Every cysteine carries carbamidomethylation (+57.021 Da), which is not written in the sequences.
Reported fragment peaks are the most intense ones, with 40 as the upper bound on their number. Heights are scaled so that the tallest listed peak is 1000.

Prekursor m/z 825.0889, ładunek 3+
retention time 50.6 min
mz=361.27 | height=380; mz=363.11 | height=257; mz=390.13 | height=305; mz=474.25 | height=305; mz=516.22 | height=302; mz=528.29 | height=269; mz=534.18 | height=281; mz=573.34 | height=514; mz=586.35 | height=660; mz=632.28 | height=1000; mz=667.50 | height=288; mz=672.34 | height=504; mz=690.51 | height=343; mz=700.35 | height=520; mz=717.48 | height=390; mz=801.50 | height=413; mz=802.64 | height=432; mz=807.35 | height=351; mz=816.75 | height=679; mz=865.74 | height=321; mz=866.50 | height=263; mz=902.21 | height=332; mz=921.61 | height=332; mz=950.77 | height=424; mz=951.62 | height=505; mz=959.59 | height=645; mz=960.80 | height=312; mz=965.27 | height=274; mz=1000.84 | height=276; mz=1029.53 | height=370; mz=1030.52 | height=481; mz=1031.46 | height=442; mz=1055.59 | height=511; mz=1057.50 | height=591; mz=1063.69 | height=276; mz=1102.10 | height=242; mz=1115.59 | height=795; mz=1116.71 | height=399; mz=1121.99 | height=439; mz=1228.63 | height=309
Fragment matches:
361.27	b3
474.25	b4
516.22	y14(3+)
573.34	b5
632.28	y5
667.50	y12(2+) or y19(3+)
672.34	b6
921.61	b18(2+)
1000.84	y19(2+)
1057.50	y20(2+)
1121.99	y21(2+)
Best candidate: CAELVVAGQVIGHAGELHPTVCR (probable, 90%)
Calculated monoisotopic mass: 2472.2366 Da | Precursor error: +3.3 ppm | Bonds covered: 7 of 22 | Taxon: Cutibacterium granulosum | Order not fixed by the main ion series: C1-A2, A7-Q9, V10-H18, P19-R23

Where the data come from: Source species: Cutibacterium granulosum DSM 20700. Proteins were cut into peptides with trypsin. Fragmentation by CID; spectra measured on Orbitrap Fusion Lumos. Fragments were measured at unit resolution, so match them within 0.5 m/z.